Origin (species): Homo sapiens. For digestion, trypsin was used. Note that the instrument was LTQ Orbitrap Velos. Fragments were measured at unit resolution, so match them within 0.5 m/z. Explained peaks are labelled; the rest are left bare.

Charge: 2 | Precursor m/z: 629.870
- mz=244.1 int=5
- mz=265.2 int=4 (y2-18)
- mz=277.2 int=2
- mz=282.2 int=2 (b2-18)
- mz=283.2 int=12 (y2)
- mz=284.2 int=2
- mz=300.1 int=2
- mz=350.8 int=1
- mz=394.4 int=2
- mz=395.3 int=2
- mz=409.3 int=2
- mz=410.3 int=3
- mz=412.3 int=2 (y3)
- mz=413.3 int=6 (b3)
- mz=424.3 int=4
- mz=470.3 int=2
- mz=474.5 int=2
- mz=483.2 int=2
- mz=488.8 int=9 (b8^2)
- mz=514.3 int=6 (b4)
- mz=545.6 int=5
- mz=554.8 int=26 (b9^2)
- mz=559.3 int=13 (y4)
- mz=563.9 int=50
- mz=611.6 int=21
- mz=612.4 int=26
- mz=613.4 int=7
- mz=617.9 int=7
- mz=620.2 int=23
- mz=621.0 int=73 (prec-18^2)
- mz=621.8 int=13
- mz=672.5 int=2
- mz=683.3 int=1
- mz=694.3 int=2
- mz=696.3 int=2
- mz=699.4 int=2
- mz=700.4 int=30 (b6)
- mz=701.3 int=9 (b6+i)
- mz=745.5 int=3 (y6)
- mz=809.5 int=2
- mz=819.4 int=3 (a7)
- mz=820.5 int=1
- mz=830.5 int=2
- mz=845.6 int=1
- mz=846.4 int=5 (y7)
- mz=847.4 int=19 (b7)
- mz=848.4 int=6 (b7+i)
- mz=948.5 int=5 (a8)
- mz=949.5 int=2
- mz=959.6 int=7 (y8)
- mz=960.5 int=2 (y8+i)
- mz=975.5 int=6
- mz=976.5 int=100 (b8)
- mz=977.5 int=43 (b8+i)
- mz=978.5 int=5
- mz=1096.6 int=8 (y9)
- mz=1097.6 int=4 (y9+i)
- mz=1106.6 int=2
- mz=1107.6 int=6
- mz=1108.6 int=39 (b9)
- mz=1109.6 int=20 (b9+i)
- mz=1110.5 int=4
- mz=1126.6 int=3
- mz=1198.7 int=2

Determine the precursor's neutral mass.
By the relation M = (m/z − 1.00728) × 2, M is 1257.725 Da.

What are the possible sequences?
1. R[+6.0201]HLTGEFEK[+4.0251]K[+4.0251], highly likely

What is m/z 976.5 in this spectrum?
m/z 976.5 is assigned as b8, that is, the first 8 residues (RHLTGEFE), charge 1+.

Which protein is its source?
GTP-binding nuclear protein Ran (RAN, P62826), residues 29 to 38.

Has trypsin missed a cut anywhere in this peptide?
There are none.